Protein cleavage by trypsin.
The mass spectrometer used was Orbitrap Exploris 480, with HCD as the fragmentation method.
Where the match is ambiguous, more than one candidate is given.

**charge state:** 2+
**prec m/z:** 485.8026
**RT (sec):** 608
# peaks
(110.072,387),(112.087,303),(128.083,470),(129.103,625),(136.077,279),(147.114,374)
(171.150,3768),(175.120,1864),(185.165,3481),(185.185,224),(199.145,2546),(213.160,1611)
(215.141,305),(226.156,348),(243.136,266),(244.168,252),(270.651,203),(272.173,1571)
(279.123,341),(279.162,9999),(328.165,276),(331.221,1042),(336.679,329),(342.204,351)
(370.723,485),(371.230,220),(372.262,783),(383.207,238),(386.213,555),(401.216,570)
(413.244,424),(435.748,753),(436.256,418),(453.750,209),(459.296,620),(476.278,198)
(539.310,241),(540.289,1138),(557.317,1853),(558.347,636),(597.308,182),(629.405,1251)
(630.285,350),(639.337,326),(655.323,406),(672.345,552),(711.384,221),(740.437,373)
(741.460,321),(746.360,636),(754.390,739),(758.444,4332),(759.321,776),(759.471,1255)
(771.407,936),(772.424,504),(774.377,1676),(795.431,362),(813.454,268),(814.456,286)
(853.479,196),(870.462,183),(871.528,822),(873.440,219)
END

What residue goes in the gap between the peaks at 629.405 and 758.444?
It works out to 129.039, which fits glutamate (E) (residue mass 129.043).

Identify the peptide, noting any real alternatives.
VLEAVSPKK - confident, 98%

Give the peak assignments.
147.114 is y1 | 372.262 is y3 | 459.296 is y4 | 629.405 is y6 | 758.444 is y7 | 871.528 is y8 | 213.160 is b2 | 342.204 is b3 | 413.244 is b4 | 129.103 is y1-H2O | 740.437 is y7-H2O | 370.723 is y7-H2O^2+ | 185.165 is a2